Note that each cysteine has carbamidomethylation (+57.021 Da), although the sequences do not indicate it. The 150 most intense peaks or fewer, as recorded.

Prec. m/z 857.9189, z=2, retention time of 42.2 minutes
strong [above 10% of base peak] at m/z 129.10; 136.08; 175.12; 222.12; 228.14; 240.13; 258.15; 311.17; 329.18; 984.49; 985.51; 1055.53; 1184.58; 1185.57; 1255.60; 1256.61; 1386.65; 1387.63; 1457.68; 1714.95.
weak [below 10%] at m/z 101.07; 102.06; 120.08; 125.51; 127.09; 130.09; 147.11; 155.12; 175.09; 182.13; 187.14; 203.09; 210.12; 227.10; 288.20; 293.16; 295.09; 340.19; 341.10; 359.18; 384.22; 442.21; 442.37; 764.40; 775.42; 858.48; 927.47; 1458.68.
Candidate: EKAMAEAGYNTFNLR (high)
Modifications: none; Chemical formula: C74H115N21O24S; Explained intensity: 65%; Bond coverage: 10 of 14; Source protein: Tyrosine phenol-lyase (tpl, A0A0B7GY79); Residues the ladder does not order: E1-K2, N10-N13
Explained peaks: 175.12 y1, 288.20 y2, 764.40 y6, 927.47 y7, 984.49 y8, 1055.53 y9, 1184.58 y10, 1255.60 y11, 1386.65 y12, 1457.68 y13, 258.15 b2, 329.18 b3, 240.13 b2-H2O, 311.17 b3-H2O, 442.21 b4-H2O, 102.06 a1, 175.09 int AM-CO, 203.09 int AM, 228.14 int NL, 120.08 imm(F), 136.08 imm(Y), 1256.61 y11 13C, 1458.68 y13 13C

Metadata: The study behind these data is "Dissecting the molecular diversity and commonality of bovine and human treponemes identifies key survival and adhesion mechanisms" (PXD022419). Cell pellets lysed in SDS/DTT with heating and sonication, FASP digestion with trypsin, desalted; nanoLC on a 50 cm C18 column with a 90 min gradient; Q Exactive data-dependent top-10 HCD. Recorded for this sample: material: cell pellet. Digest: trypsin. Data were collected on Q Exactive.